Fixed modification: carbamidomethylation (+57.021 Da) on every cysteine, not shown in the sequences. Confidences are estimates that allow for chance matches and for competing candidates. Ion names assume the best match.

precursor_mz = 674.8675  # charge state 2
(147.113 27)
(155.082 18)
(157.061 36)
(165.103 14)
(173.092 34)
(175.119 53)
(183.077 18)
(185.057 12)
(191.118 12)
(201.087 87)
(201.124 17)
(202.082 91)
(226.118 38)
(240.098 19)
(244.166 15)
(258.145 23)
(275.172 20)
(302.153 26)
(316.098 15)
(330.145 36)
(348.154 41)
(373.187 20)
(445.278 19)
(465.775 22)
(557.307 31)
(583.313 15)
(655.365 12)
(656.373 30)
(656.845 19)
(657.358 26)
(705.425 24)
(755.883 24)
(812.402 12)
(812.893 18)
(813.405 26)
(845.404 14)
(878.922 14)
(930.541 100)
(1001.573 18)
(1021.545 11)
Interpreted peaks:
* 147.113 = y1
* 173.092 = a2
* 183.077 = b2-H2O
* 201.087 = b2
* 226.118 = PQ internal
* 258.145 = y2-NH3
* 275.172 = y2
* 330.145 = b3-H2O
* 348.154 = b3
* 373.187 = PQF internal
* 445.278 = y4
* 465.775 = y8++
* 557.307 = PQFLA internal
* 656.373 = PQFLAV internal
* 705.425 = y6
* 930.541 = y8
* 1001.573 = y9
Candidate: EAFAPQFLAVQK (99%)
Modified residues: none | Elemental formula: C64H97N15O17 | Theoretical neutral mass: 1347.7187 Da | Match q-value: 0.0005 | Observed mass: 1347.720 Da | Specificity: one end was not made by the enzyme | Order not shown by the fragments: E1-A2, P5-Q6, F7-L8, A9-V10

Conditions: Taxonomy: Rattus norvegicus. Proteins were cut into peptides with trypsin. Recorded with HCD fragmentation (instrument: Q Exactive).